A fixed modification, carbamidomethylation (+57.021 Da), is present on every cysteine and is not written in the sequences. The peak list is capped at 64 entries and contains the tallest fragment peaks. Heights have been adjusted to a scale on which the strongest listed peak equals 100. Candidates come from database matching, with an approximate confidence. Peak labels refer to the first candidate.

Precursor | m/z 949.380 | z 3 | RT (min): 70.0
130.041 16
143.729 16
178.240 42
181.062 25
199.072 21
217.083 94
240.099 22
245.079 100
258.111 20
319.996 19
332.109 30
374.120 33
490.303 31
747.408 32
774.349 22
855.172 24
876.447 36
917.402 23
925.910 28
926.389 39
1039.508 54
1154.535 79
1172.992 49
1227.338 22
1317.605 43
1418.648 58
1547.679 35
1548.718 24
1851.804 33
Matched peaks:
490.303	y4
747.408	y6
876.447	y7
1039.508	y8
1154.535	y9
1317.605	y10
1418.648	y11
1547.679	y12
774.349	y12²⁺
925.910	y15²⁺
1172.992	y19²⁺
245.079	b2
374.120	b3
917.402	y15-NH3²⁺
217.083	a2
240.099	EQ-H2O internal
258.111	EQ internal
332.109	SDE internal
Leading candidate: DEEQSDEYSSEETYDYEQENTKK 99%
Modified residues: none
Theoretical neutral mass: 2845.1210 Da
Cleavages seen: 12 of 22
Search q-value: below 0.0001
From protein: Vitellogenin-2 (vit-2, P05690)
Measured neutral mass: 2845.118 Da

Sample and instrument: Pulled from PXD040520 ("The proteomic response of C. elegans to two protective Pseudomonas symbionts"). The sample material stems from Caenorhabditis elegans. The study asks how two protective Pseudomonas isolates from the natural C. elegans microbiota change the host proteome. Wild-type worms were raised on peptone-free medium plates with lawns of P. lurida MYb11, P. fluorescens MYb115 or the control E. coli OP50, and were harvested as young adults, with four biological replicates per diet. Proteolysis was carried out with trypsin. Measured on Orbitrap Fusion Lumos (HCD).